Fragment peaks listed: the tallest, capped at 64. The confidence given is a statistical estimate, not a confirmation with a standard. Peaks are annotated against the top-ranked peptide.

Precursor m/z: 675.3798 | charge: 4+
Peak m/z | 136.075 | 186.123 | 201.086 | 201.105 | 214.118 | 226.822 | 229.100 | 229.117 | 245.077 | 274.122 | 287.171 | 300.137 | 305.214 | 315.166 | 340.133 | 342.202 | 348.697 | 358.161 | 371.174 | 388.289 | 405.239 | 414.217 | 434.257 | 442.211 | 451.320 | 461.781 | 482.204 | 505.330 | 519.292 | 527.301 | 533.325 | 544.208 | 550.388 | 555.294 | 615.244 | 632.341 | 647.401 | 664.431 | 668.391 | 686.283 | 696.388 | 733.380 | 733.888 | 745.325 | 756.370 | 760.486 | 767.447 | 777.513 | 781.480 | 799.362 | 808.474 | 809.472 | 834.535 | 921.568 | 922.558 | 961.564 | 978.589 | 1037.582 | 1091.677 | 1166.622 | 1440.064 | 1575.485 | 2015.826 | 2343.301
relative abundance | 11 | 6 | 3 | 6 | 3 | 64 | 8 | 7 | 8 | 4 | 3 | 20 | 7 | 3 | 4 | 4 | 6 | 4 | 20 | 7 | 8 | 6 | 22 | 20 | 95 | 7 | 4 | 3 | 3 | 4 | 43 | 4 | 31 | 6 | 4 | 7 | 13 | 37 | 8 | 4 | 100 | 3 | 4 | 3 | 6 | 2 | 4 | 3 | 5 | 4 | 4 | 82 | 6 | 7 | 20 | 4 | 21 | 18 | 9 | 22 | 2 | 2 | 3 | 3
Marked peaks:
mz,ion
696.39,b3
451.32,y1
809.47,b4
533.33,b2
664.43,y3
550.39,y2
434.26,b1
1166.62,b7
978.59,y7
300.14,PMA internal
922.56,b5
371.17,PMAA internal
442.21,PMAAA internal
1037.58,b6
647.40,y3-NH3
136.08,immonium Y
1091.68,y8
229.10,PM internal
245.08,DE internal
668.39,a3
229.12,ID internal
921.57,y6
305.21,tag ion
555.29,PMAAAI internal
201.11,PM-CO internal
186.12,NV-CO internal
834.54,y5
781.48,a4
342.20,LID internal
961.56,y7-NH3
274.12,MAA internal
358.16,IDE internal
315.17,IGSG internal
505.33,a2
777.51,y4
214.12,NV internal
760.49,y4-NH3
Matches:
#1 [+304.2071]-EVYLIDEPMAAAIGSGLNVK[+304.2071] | 0.99
Mods: a TMTpro tag on the N-terminus and a TMTpro tag on K20
Formula: C109[13C]14H202N24[15N]4O36S
Monoisotopic mass: 2697.4908 Da
Precursor mass error: -0.3 ppm
Bonds covered: 15 of 19
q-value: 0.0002
Organism: Bdellovibrio bacteriovorus
Order taken from the database: P8-A12

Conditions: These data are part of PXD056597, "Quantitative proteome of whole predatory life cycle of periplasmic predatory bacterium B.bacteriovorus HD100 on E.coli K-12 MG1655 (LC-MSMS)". In terms of species, the sample is from Bdellovibrio bacteriovorus HD100. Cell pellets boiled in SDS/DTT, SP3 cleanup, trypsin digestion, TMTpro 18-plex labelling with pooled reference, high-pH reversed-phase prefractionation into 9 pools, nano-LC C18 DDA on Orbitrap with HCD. The sample: strain: HD100 and K-12 MG1655; material: cell pellet; genotype: wild type; medium: Ca/HEPES buffer. The sample was digested using trypsin. The mass spectrometer used for acquisition was Orbitrap Fusion Lumos.